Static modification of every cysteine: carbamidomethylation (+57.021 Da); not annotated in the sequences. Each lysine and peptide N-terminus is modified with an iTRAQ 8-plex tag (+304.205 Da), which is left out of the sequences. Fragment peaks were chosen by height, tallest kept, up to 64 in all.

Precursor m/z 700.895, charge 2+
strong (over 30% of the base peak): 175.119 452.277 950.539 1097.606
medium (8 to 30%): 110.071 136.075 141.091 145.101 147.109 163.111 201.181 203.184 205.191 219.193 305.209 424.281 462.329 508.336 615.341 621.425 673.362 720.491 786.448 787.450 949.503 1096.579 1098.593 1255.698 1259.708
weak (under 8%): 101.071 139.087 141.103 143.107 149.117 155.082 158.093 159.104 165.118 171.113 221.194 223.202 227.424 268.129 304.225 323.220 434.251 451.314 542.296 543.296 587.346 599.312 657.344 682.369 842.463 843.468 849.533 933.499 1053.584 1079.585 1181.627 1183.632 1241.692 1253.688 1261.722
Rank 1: FYLGGPTSVR (high)
Mods: only the fixed ones
Bond coverage: 5 of 9
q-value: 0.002
Observed mass: 1399.775 Da
Annotated peaks:
  175.119 y1
  673.362 y7
  786.448 y8
  949.503 y9
  452.277 b1
  615.341 b2
  842.463 b5
  158.093 y1-NH3
  542.296 y5-NH3
  599.312 y6-NH3
  424.281 a1
  587.346 a2
  136.075 imm. Y
  305.209 intact tag
  787.450 y8 isotope

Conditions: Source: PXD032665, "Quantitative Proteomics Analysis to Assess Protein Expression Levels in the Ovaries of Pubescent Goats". Species: Capra hircus. Conditions of this sample: strain: Anhui white goat; material: ovary; itraq mix: prepubertal and pubertal ovaries. Digest: trypsin. Acquisition instrument: Q Exactive HF.